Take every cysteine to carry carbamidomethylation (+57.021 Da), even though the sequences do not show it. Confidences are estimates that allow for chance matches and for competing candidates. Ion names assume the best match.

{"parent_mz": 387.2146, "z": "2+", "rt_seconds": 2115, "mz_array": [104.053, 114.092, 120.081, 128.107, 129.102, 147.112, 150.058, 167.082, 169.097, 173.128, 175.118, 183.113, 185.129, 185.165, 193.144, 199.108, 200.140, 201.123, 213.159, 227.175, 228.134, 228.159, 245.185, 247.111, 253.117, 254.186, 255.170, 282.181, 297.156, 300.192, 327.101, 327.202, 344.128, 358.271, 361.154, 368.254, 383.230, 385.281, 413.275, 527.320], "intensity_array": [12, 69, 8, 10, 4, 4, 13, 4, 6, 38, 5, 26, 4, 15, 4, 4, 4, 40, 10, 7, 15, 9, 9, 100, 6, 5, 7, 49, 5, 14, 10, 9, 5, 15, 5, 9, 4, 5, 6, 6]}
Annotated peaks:
  104.053 immonium M
  150.058 y1
  173.128 a2
  183.113 b2-H2O
  185.165 int(VI-CO)
  200.140 int(IN-CO)
  201.123 b2
  213.159 int(VI)
  228.134 int(IN)
  247.111 y2
  282.181 b3-H2O
  300.192 b3
  327.202 int(VIN)
  344.128 y3-NH3
  361.154 y3
  385.281 a4
  413.275 b4
  527.320 b5
Proposed sequence: VTVINPM, 0.98
Modified residues: none
Molecular formula: C34H60N8O10S
Precursor mass error: -0.9 ppm
Matched intensity: 64%
Backbone bonds with an ion: 5 of 6
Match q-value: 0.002
Observed mass: 772.415 Da
Termini: one end was not made by the enzyme
Stretches of unproven order: V1-T2

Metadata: Digest: trypsin. The measurements used Q Exactive HF as the mass spectrometer and HCD for fragmentation.